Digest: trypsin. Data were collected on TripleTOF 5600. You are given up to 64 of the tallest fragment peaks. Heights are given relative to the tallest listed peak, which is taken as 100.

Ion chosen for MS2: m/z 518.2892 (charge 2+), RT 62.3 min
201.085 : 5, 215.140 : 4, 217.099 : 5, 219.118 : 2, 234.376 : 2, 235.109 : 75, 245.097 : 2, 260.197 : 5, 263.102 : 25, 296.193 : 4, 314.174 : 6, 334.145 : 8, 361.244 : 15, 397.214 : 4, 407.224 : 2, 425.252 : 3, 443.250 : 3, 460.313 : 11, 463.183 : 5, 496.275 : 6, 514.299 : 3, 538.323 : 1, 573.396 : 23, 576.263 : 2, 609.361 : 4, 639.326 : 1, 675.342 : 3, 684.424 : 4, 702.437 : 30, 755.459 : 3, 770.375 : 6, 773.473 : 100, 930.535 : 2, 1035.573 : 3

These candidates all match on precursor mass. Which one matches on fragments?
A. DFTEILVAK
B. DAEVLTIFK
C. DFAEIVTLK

C. Counting the matched b and y ions gives 2 for A, 1 for B and 11 for C.

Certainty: secure, 99%
Assignments:
260.20 y2
361.24 y3
460.31 y4
573.40 y5
702.44 y6
773.47 y7
263.10 b2
334.15 b3
463.18 b4
576.26 b5
675.34 b6
684.42 y6-H2O
755.46 y7-H2O
235.11 a2
1035.57 prec
201.09 internal AE
215.14 internal TL
314.17 internal AEI
443.25 internal EIVT